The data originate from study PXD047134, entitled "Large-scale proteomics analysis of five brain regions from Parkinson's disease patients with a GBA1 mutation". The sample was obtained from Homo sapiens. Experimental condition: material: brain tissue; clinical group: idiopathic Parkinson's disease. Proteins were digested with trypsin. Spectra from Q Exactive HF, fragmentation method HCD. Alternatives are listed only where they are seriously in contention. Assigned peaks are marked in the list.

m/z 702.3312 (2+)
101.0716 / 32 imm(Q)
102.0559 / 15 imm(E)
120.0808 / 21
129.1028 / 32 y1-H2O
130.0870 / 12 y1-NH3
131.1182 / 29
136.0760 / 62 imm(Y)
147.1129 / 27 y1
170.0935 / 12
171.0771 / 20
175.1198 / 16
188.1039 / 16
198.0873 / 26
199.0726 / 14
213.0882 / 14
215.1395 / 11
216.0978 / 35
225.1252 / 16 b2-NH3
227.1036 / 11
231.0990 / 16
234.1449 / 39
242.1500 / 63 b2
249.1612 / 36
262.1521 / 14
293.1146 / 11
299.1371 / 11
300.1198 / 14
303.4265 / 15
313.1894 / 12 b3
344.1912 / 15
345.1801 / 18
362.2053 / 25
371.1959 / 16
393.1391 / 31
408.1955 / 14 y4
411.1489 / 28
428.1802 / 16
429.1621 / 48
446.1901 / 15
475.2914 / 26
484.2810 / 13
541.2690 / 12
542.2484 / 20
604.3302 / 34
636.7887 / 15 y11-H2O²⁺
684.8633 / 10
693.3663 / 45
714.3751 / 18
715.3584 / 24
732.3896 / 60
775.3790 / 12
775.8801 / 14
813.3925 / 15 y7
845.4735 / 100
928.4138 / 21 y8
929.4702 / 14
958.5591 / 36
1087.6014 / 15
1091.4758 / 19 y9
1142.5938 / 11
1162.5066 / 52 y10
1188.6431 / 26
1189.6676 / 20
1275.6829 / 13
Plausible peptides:
1) IQAYDYLECSAK, probability 99%
Matched intensity: 27%; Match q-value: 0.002; Protein match: Rho-related GTP-binding protein RhoB (RHOB, P62745); Position in protein: 151-162; Protein's organism: Homo sapiens; Residues the ladder does not order: I1-Q2, Y6-E8, C9-A11